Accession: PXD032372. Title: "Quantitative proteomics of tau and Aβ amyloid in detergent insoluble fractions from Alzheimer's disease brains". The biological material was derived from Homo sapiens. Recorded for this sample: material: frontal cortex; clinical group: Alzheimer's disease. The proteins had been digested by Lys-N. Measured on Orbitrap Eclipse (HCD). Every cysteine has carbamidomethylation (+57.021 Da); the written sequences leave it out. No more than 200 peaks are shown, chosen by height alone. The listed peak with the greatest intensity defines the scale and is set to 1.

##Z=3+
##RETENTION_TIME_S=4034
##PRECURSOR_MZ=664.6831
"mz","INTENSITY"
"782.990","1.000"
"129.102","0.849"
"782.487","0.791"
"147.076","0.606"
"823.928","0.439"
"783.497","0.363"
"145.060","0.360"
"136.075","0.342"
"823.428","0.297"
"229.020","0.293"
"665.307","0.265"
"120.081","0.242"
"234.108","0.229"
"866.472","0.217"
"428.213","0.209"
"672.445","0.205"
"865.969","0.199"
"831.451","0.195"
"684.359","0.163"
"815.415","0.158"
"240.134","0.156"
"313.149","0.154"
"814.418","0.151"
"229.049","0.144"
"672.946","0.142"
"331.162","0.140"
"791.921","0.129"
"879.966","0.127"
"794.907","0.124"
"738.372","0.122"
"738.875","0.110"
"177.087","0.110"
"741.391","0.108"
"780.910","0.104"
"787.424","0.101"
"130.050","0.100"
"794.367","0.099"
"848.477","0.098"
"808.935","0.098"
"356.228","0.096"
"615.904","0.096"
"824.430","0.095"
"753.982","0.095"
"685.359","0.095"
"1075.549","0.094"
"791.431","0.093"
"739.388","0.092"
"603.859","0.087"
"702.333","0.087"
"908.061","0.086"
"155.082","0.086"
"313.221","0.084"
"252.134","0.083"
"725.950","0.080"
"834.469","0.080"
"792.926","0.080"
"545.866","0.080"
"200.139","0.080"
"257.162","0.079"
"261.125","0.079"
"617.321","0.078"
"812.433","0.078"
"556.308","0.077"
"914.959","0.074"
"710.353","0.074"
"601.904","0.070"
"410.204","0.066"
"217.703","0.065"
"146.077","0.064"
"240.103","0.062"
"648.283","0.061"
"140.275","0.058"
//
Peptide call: KQVAEQFLNM(+15.99)RGGLGLSGA [near certain]
Calculated monoisotopic mass: 1991.0258 Da; Precursor mass error: +0.8 ppm; Matched intensity: 28%; Bonds covered: 9 of 18; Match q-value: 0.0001; Order not fixed by the main ion series: K1-Q2, A4-E5, F7-G13, G18-A19
Fragment assignments: 120.08 = b(2)-H2O^2; 147.08 = y(2); 234.11 = y(3); 240.13 = b(2)-NH3; 257.16 = b(2); 356.23 = b(3); 428.21 = internal QVAE; 556.31 = b(5); 684.36 = b(6); 685.36 = b(6) isotope; 710.35 = y(14)-NH3^2; 738.37 = b(13)^2; 738.88 = b(13)^2 isotope; 794.91 = b(14)^2; 823.43 = b(15)^2; 823.93 = b(15)^2 isotope; 824.43 = b(15)^2 2nd isotope; 879.97 = b(16)^2; 914.96 = b(17)-NH3^2